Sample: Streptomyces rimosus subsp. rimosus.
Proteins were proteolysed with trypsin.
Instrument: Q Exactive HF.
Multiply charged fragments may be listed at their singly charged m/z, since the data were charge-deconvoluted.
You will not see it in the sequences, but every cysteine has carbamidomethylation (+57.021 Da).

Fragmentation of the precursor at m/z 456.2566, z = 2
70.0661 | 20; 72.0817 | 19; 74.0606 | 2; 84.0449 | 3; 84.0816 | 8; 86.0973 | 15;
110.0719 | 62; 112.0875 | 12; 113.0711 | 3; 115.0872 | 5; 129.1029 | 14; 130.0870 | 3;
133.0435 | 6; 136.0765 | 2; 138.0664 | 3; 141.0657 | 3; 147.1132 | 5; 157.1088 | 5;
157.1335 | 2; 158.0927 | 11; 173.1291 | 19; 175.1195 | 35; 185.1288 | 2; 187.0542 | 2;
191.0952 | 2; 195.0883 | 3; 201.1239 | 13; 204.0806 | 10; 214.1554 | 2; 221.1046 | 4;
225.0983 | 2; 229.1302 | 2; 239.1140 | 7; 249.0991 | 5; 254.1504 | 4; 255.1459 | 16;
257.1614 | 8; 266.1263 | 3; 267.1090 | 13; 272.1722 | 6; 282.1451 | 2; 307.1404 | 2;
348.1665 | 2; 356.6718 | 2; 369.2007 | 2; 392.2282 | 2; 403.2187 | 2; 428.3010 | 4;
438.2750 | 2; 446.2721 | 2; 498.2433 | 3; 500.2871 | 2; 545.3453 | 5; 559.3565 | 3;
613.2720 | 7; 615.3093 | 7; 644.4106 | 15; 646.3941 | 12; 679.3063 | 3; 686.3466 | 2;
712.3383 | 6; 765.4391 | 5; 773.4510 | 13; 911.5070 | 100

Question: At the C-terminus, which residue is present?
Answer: R, that is, arginine.

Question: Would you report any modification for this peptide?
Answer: Nope.

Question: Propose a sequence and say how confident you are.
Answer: AGHSLTAVR, 99%

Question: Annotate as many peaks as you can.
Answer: imm. V = 72.0817 | imm. T = 74.0606 | imm. L/I = 86.0973 | imm. H = 110.0719 | imm. R-NH3 = 112.0875 | y1-H2O = 157.1088 | y1-NH3 = 158.0927 | y1 = 175.1195 | y2-NH3 = 257.1614 | b3 = 266.1263 | b8^2 = 369.2007 | y7^2 = 392.2282 | y4 = 446.2721 | y5 = 559.3565 | y6 = 646.3941 | y7-H2O = 765.4391 | prec = 911.5070

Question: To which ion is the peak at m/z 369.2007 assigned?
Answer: The peak at m/z 369.2007 comes from b8^2, that is, the first 8 residues (AGHSLTAV), charge 2+.